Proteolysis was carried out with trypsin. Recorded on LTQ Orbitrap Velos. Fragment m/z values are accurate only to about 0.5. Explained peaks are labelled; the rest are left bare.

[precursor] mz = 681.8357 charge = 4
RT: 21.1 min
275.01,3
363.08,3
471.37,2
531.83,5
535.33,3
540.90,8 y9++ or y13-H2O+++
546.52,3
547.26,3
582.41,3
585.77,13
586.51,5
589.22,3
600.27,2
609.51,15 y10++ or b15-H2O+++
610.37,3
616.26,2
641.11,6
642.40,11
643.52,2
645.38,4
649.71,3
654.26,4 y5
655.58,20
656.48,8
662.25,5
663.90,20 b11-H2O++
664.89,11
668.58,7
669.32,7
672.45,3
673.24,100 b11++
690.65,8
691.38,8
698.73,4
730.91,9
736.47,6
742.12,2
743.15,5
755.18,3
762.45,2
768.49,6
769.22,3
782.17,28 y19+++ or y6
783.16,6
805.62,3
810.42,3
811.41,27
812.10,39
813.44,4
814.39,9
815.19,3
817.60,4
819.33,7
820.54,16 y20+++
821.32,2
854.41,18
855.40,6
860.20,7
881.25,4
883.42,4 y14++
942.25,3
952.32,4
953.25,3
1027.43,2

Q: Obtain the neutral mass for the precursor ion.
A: Applying (m/z − 1.00728) × 4 yields 2723.314 Da.

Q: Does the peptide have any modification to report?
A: Nope.

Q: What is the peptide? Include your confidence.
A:
* QHDHLEAQKQEYHQAVQHLEQK: 0.99

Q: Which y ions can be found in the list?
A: y5, y14 and y20.